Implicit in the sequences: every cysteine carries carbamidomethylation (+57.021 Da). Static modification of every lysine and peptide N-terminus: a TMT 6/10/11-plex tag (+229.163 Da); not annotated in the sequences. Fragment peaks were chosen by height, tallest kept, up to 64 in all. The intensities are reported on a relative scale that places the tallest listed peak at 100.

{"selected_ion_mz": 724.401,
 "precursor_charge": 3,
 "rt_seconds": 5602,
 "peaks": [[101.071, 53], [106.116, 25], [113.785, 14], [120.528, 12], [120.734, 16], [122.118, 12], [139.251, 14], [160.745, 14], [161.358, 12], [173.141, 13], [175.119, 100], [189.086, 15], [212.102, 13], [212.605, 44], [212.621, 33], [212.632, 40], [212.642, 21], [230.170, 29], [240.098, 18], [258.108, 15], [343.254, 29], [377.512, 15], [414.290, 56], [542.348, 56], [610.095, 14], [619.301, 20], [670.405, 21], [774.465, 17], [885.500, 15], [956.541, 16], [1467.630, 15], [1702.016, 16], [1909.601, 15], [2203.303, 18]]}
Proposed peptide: LAQQSQALQELISELDR - very strong
Mods: only the fixed ones
Theoretical neutral mass: 2170.1797 Da
Bond coverage: 8 of 16
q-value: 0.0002
Source protein: E3 ubiquitin-protein ligase TRIM21 (TRIM21, P19474)
Protein positions: 218-234
Organism: Homo sapiens
Measured neutral mass: 2170.181 Da
Residues whose order the peaks leave open: S5-Q6, L8-I12, S13-D16
Identified fragments:
* 101.071 = immonium Q
* 175.119 = y1
* 230.170 = whole tag
* 343.254 = b1
* 414.290 = b2
* 542.348 = b3
* 619.301 = y5
* 670.405 = b4
* 885.500 = b6
* 956.541 = b7

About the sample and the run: Source species: Homo sapiens. The sample: strain: HEK293; material: cell lysate; treatment: anti-myc co-immunoprecipitation (PMP22 bait); extract: anti-myc immunoprecipitate; method: TMT 6-plex, MudPIT LC-MS/MS. Peptides were produced with trypsin as the protease. Ion dissociation was performed by HCD.